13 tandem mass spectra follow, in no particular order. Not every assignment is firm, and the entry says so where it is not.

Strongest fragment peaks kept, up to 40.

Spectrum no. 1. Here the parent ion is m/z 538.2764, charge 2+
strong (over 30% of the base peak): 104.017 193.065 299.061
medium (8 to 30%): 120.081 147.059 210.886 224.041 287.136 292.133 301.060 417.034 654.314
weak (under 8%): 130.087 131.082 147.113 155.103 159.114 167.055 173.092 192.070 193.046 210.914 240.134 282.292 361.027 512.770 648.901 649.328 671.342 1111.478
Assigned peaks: [(193.065, "y1 +C[+71.0371]"), (292.133, "y2 +V"), (173.092, "b2 +TA"), (287.136, "b3 +N"), (671.342, "b7"), (654.314, "b7-NH3")]
ID: TANIGDVIVC[+71.0371] (confidence 85%)
Neutral mass: 1074.538 Da

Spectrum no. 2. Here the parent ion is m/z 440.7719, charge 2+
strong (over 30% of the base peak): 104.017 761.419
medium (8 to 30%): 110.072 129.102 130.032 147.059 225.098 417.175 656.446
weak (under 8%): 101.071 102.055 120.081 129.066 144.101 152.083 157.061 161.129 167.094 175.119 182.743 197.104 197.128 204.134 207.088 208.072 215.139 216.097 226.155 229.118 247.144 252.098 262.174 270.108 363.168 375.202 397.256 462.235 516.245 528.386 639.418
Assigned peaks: [(528.386, "y4"), (656.446, "y5 +Q"), (397.256, "y6(2+) +H"), (225.098, "b2 +SH"), (639.418, "y5-NH3"), (207.088, "b2-H2O"), (197.104, "a2"), (101.071, "immonium Q"), (110.072, "immonium H")]
ID: SHQLLLR(+14.02) (confidence 40%)
Neutral mass: 879.529 Da

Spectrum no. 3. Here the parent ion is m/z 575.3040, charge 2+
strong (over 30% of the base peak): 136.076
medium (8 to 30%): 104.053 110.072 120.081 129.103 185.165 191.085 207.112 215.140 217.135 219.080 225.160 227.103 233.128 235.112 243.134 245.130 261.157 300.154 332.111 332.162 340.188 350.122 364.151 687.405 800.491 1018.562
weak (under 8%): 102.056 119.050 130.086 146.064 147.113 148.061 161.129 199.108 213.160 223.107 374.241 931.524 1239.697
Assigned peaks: [(147.113, "y1 +K"), (261.157, "y2 +N"), (374.241, "y3 +L"), (687.405, "y6 +IGE(+14.02)"), (800.491, "y7 +L"), (931.524, "y8 +M"), (1018.562, "y9 +S"), (219.080, "b2 +MS"), (350.122, "b3 +M"), (129.103, "y1-H2O"), (130.086, "y1-NH3"), (332.111, "b3-H2O"), (191.085, "a2"), (332.162, "int(SML)"), (104.053, "immonium M")]
ID: MSMLIGE(+14.02)LNK (confidence 85%)
Mods: methylation on E7; Monoisotopic mass: 1148.5934 Da; Precursor mass error: +0.1 ppm; Share of listed intensity explained: 34%; Neutral mass: 1148.593 Da

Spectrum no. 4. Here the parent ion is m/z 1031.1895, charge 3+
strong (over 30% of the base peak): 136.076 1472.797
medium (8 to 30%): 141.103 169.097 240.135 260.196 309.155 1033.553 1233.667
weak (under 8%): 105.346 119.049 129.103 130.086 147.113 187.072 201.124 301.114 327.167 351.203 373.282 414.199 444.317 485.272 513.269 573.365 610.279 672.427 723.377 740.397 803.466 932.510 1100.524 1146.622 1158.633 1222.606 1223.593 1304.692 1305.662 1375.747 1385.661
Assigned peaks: [(147.113, "y1 +K"), (260.196, "y2 +L"), (373.282, "y3 +I"), (444.317, "y4 +A"), (573.365, "y5 +E"), (672.427, "y6 +V"), (803.466, "y7 +M"), (932.510, "y8 +E"), (1033.553, "y9 +T"), (1233.667, "y11 +SL"), (1304.692, "y12 +A"), (1375.747, "y13 +A"), (1472.797, "y14 +P"), (301.114, "b4"), (414.199, "b5 +I"), (513.269, "b6 +V"), (740.397, "b8 +NL"), (1222.606, "b14"), (1385.661, "b15 +Y"), (129.103, "y1-H2O"), (130.086, "y1-NH3"), (610.279, "b7-NH3"), (723.377, "b8-NH3"), (485.272, "a6"), (141.103, "int(AP-CO)"), (169.097, "int(AP)"), (187.072, "int(GE)"), (201.124, "int(SL)"), (240.135, "int(APA)"), (327.167, "int(PAAS)"), (136.076, "immonium Y")]
ID: GGGEIVNLLGN(-17.03)GSAYYAPAASLTEMVEAILK (confidence 50%) / GGGEIVN(-17.03)LLGNGSAYYAPAASLTEMVEAILK (confidence 15%)
The fragments leave the site open.
Neutral mass: 3090.547 Da

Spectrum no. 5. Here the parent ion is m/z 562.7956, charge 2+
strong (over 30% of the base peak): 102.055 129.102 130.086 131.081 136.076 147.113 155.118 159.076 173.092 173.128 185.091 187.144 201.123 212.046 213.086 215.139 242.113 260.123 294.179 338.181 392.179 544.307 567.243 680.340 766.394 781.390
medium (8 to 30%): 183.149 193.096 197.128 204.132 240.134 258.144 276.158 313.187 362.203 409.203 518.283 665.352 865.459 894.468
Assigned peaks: [(147.113, "y1 +K"), (276.158, "y2 +E"), (518.283, "y4 +E(+14.02)V"), (665.352, "y5 +F"), (766.394, "y6 +T"), (865.459, "y7 +V"), (159.076, "b2 +TG"), (260.123, "b3 +T"), (129.102, "y1-H2O"), (130.086, "y1-NH3"), (258.144, "y2-H2O"), (242.113, "b3-H2O"), (131.081, "a2"), (392.179, "int(TFE(+14.02))"), (102.055, "immonium E")]
ID: TGTVTFE(+14.02)VEK (confidence 85%)
Mods: methylation on E7; Monoisotopic mass: 1123.5761 Da; Precursor mass error: +0.5 ppm; Share of listed intensity explained: 37%; Neutral mass: 1123.577 Da

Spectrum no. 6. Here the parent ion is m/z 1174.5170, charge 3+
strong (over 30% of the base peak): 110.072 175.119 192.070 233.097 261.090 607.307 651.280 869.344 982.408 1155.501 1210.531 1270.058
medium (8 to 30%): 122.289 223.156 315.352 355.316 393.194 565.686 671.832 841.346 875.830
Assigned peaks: [(175.119, "y1 +R"), (393.194, "y3 +MS"), (651.280, "y5 +EE"), (1155.501, "y21(2+)"), (261.090, "b2 +EM"), (869.344, "b8"), (1210.531, "b11 +IID"), (233.097, "a2"), (841.346, "a8"), (110.072, "immonium H")]
ID: EMIDDGAHIIDIGGESTRPGAEC[+71.0371]VSEDEEMSR picked at isotope +2 (confidence 60%)
Neutral mass: 3520.529 Da (M+2 peak)

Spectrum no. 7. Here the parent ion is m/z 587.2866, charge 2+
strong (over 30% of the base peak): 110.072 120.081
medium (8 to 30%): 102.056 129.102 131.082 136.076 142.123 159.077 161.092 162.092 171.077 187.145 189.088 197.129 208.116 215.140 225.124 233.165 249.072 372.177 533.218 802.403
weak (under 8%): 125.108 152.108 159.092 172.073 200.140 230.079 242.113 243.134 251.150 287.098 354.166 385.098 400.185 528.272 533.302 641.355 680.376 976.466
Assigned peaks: [(249.072, "y2 +DD"), (533.218, "y5 +LGN"), (802.403, "y8 +IGV"), (243.134, "b2 +EI"), (372.177, "b3 +E"), (641.355, "b6 +IGV"), (225.124, "b2-H2O"), (354.166, "b3-H2O"), (102.056, "a1"), (215.140, "a2"), (287.098, "int(GND)"), (400.185, "int(LGND)")]
ID: EIEIGVLGNDD (confidence 60%)
Neutral mass: 1172.559 Da

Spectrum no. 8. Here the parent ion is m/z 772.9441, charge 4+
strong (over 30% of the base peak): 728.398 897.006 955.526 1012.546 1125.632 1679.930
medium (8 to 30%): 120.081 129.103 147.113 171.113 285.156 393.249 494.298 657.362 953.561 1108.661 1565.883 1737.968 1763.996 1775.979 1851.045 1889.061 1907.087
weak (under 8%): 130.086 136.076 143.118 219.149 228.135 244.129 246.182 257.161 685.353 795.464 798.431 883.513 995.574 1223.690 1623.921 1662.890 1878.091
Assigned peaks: [(147.113, "y1 +K"), (246.182, "y2 +V"), (795.464, "y14(2+)"), (657.362, "b7"), (728.398, "b8 +A"), (129.103, "y1-H2O"), (130.086, "y1-NH3"), (136.076, "immonium Y")]
ID: LIGNASTAMIISLLVAVYTMGIKRNIPVK picked at isotope +2 (confidence 35%) / LIGNASTAMIISLLVAVYTMGIKRN(+0.98)IPVK picked at isotope +1 (confidence 15%) / LIGN(+0.98)ASTAMIISLLVAVYTMGIKRNIPVK picked at isotope +1 (confidence 10%)
The extra dalton could be deamidation or an isotope peak.
Neutral mass: 3087.747 Da (M+2 peak)

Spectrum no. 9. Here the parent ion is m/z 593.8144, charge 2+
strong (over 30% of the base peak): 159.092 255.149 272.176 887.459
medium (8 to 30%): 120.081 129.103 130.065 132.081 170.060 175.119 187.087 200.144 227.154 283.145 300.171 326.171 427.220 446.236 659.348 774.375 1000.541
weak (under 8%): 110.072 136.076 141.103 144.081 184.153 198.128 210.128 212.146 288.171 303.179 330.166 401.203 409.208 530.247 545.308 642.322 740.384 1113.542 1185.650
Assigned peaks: [(175.119, "y1 +R"), (303.179, "y3 +GA"), (446.236, "y4 +E(+14.02)"), (545.308, "y5 +V"), (659.348, "y6 +N"), (774.375, "y7 +D"), (887.459, "y8 +L"), (1000.541, "y9 +I"), (300.171, "b2 +WI"), (642.322, "b5 +LDN"), (272.176, "a2"), (159.092, "immonium W")]
ID: WILDNVE(+14.02)GAR (confidence 90%)
Mods: methylation on E7; Monoisotopic mass: 1185.6142 Da; Precursor mass error: +0.0 ppm; Share of listed intensity explained: 58%; Neutral mass: 1185.614 Da

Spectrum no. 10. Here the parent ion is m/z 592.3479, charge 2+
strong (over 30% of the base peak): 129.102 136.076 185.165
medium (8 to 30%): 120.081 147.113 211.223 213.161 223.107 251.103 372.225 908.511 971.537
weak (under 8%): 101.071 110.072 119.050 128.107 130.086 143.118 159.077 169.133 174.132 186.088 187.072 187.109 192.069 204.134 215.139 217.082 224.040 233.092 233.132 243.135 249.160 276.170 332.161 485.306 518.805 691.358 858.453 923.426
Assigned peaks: [(147.113, "y1 +K"), (204.134, "y2 +G"), (372.225, "y4 +PA"), (485.306, "y5 +L"), (858.453, "y8 +TE(+14.02)E"), (971.537, "y9 +L"), (213.161, "b2 +VI"), (129.102, "y1-H2O"), (130.086, "y1-NH3"), (187.109, "y2-NH3"), (185.165, "a2")]
ID: VILTE(+14.02)ELPAGK (confidence 45%) / VILTEE(+14.02)LPAGK (confidence 40%)
The fragments leave the site open.
Neutral mass: 1182.681 Da

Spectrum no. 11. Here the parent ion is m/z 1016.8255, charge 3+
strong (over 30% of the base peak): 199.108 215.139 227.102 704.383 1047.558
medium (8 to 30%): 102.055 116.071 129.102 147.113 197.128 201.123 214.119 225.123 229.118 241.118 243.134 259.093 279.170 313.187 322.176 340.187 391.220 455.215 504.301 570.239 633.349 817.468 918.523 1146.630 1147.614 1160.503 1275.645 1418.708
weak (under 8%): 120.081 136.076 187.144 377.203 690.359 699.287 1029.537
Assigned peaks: [(147.113, "y1 +K"), (391.220, "y3 +TE(+14.02)"), (504.301, "y4 +L"), (633.349, "y5 +E"), (704.383, "y6 +A"), (817.468, "y7 +L"), (918.523, "y8 +T"), (1047.558, "y9 +E"), (1146.630, "y10 +V"), (1418.708, "y12 +E(+14.02)E"), (243.134, "b2 +EL"), (340.187, "b3 +P"), (129.102, "y1-H2O"), (1029.537, "y9-H2O"), (225.123, "b2-H2O"), (322.176, "b3-H2O"), (102.055, "a1"), (215.139, "a2"), (199.108, "int(PE-CO)"), (201.123, "int(LD-CO)"), (227.102, "int(PE)"), (229.118, "int(LD)"), (259.093, "int(DE(+14.02))"), (455.215, "int(PELD)"), (570.239, "int(PELDD)"), (699.287, "int(PELDDE)"), (120.081, "immonium F")]
ID: ELPELDDEFAKDIDE(+14.02)EVETLAELTE(+14.02)K (confidence 25%) / ELPELDDEFAKDIDEE(+14.02)VETLAELTE(+14.02)K (confidence 25%) / ELPELDDE(+14.02)FAKDIDEEVETLAELTE(+14.02)K (confidence 10%) / ELPE(+14.02)LDDEFAKDIDEEVETLAELTE(+14.02)K (confidence 10%)
The fragments leave the site open.
Neutral mass: 3047.455 Da

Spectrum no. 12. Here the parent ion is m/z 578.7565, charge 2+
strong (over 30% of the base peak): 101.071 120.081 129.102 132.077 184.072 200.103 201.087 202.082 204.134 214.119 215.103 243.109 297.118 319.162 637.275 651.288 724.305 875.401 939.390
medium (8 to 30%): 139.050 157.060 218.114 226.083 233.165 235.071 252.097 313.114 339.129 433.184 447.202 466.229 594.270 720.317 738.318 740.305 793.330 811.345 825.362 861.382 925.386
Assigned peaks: [(218.114, "y2 +QA"), (447.202, "b3 +M(+15.99)RE(+14.02)"), (594.270, "b4 +F"), (651.288, "b5 +G"), (738.318, "b6 +S"), (825.362, "b7 +S"), (939.390, "b8 +N"), (200.103, "y2-H2O"), (201.087, "y2-NH3"), (720.317, "b6-H2O"), (875.401, "b8-CH4SO"), (101.071, "immonium Q"), (120.081, "immonium F")]
ID: M(+15.99)RE(+14.02)FGSSNQA (confidence 50%) / M(+15.99)R(+14.02)EFGSSNQA (confidence 40%)
The fragments leave the site open.
Neutral mass: 1155.498 Da

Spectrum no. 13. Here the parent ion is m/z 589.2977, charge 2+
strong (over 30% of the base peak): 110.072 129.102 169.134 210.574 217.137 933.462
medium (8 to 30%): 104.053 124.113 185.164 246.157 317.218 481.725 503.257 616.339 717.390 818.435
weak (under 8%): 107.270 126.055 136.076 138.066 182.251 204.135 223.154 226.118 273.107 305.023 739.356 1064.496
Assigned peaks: [(246.157, "y2 +GR(+14.02)"), (503.257, "y4 +QE"), (616.339, "y5 +L"), (717.390, "y6 +T"), (818.435, "y7 +T"), (933.462, "y8 +D"), (1064.496, "y9 +M"), (217.137, "a2"), (104.053, "immonium M")]
ID: LMDTTLQEGR(+14.02) (confidence 55%) / LMDTTLQE(+14.02)GR (confidence 30%)
The fragments leave the site open.
Neutral mass: 1176.581 Da

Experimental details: Organism: Bacillus subtilis subsp. subtilis str. 168. Peptides were produced with trypsin as the protease. The spectra were recorded on Q Exactive.